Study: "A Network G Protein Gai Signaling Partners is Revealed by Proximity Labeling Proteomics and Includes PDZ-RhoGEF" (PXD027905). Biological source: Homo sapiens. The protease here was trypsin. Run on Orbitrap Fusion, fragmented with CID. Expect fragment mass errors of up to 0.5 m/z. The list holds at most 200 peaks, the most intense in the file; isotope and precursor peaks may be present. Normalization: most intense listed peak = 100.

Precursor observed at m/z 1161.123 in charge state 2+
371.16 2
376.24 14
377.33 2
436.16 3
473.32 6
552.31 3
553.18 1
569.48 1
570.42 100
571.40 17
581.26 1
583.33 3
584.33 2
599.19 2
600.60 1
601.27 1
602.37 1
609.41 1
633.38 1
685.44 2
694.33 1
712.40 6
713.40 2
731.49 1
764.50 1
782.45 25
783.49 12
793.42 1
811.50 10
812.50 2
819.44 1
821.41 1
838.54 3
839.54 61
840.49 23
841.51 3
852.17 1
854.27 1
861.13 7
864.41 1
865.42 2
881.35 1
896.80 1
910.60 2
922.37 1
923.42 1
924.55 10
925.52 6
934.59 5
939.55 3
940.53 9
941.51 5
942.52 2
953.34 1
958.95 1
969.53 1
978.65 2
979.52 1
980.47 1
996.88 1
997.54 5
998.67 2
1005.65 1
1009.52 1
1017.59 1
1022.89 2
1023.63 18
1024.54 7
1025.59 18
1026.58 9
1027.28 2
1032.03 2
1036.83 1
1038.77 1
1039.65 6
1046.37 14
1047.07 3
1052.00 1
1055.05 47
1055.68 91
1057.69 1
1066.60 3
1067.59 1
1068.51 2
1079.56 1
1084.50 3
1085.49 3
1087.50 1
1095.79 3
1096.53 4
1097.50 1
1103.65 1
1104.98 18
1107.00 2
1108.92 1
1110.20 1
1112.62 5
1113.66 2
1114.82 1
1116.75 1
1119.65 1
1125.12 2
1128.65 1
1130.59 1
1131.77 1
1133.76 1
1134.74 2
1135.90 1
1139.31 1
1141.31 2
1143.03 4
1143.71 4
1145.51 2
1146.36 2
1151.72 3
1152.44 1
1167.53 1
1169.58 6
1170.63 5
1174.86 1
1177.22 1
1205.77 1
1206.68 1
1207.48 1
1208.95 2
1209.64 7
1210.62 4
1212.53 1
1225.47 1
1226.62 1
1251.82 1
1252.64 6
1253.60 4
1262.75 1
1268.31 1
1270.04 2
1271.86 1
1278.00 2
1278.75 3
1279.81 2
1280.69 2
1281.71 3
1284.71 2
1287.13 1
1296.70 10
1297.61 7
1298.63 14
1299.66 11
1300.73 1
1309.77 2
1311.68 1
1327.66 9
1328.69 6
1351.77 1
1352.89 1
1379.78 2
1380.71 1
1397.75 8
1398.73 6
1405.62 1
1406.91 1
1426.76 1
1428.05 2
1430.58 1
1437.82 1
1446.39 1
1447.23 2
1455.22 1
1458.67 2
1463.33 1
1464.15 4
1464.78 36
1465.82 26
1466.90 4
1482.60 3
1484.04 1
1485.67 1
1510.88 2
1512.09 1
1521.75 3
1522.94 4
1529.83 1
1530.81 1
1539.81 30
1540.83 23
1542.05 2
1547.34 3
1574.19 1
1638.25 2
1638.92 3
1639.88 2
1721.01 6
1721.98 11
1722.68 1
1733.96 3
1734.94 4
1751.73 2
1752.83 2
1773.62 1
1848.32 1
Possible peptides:
#1 [+42.0106]-AVPGSFPLLVEGSWGPDPPK[+229.1629] | firm
Modifications: acetylation on the N-terminus and a TMT 6/10/11-plex tag on K20; Calculated mass: 2320.2306 Da; Explained intensity: 63%; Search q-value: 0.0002; Protein match: Protein mono-ADP-ribosyltransferase PARP14 (PARP14, Q460N5); Taxon: Homo sapiens; Order not shown by the fragments: P3-S5, P7-L8, P16-D17
Ion assignments: y1 (376.24), y2 (473.32), y3 (570.42), y5 (782.45), y6 (839.54), y7 (1025.59), y8 (1112.62), y9 (1169.58), y10 (1298.63), y11 (1397.75), y12 (1510.88), y14 (1721.01), y14^2 (861.13), y15^2 (934.59), y18^2 (1055.05), y19^2 (1104.98), b8 (811.50), b9 (924.55), b10 (1023.63), b12 (1209.64), b13 (1296.70), b15 (1539.81), y3-H2O (552.31), y9-H2O (1151.72), y10-H2O (1280.69), y10-NH3 (1281.71), y18-H2O^2 (1046.37), b5-H2O (436.16), b6-H2O (583.33), b13-H2O (1278.75), b14-H2O (1464.78), b15-H2O (1521.75), b17-H2O (1733.96), y1 iso1 (377.33), y3-H2O iso1 (553.18), y3 iso1 (571.40), b8 iso1 (812.50), y6 iso1 (840.49), b9 iso1 (925.52), b10 iso1 (1024.54), y7 iso1 (1026.58), y8 iso1 (1113.66), y9 iso1 (1170.63), b12 iso1 (1210.62), b13-H2O iso1 (1279.81), b13 iso1 (1297.61), y10 iso1 (1299.66), y11 iso1 (1398.73), b14-H2O iso1 (1465.82), b15 iso1 (1540.83)